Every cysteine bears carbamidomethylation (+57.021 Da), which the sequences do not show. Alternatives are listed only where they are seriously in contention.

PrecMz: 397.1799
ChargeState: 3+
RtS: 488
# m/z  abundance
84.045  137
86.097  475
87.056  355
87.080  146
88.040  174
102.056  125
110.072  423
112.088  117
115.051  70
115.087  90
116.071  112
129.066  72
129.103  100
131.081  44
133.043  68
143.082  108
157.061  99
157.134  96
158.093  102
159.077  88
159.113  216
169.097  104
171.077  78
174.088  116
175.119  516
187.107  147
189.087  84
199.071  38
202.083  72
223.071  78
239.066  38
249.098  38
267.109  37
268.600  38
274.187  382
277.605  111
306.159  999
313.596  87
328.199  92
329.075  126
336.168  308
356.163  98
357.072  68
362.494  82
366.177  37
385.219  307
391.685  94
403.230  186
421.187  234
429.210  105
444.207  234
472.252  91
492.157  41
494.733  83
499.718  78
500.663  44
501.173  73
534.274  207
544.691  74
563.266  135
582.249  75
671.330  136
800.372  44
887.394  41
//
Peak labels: E-H2O immonium at 84.045, L/I immonium at 86.097, a1 at 87.056, D immonium at 88.040, E immonium at 102.056, H immonium at 110.072, R-NH3 immonium at 112.088, y1-NH3 at 158.093, internal ST-H2O at 171.077, a2 at 174.088, y1 at 175.119, internal ST at 189.087, b2 at 202.083, internal EH-H2O at 249.098, internal EH at 267.109, y2 at 306.159, y5^2+ at 336.168, internal HID at 366.177, y6-H2O^2+ at 391.685, y3 at 421.187, y7^2+ at 444.207, y8^2+ at 494.733, y4 at 534.274, y5 at 671.330, y6 at 800.372
First choice: NSTSEHIDMR (0.99)
Modified residues: none
Precursor error: -1.2 ppm
Explained intensity: 56%
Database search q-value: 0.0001
Protein: Penicillin-binding protein activator LpoB (MXAN_5684, Q1D0K1)

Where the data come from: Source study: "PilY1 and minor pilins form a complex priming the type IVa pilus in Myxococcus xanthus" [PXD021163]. The sample originates from Myxococcus xanthus DK 1622. The sample: strain: DK1622 derivative. Proteolysis: trypsin. Source instrument: Q Exactive.